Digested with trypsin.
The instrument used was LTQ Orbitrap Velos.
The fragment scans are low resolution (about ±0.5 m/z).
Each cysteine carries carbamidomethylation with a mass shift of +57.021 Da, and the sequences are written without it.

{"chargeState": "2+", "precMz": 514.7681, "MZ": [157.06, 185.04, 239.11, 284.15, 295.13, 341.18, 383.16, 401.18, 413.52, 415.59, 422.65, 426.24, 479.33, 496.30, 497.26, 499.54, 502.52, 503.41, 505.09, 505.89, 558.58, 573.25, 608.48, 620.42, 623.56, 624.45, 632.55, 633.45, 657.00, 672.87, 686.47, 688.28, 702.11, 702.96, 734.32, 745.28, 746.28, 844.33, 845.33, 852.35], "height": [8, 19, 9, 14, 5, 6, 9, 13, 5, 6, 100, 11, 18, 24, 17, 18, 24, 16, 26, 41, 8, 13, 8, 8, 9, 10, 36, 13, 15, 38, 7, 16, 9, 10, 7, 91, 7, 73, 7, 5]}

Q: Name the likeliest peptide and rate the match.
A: ALVGDFMNR(+6.02)
Probability: 0.99

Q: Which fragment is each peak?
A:
a2 157.06
b2 185.04
b3 284.15
y2 295.13
b4 341.18
y7 2+ 422.65
y3 426.24
y8 2+ 479.33
precursor-H2O 2+ 505.89
y4 573.25
y5 688.28
b7 734.32
y6 745.28
y6 isotope 746.28
y7 844.33
y7 isotope 845.33

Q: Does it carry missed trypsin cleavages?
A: None present.

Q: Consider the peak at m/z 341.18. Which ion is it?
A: m/z 341.18 is labelled b4, which refers to the first 4 residues (ALVG), charge 1+.

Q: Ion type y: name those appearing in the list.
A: y2, y3, y4, y5, y6, y7 and y8.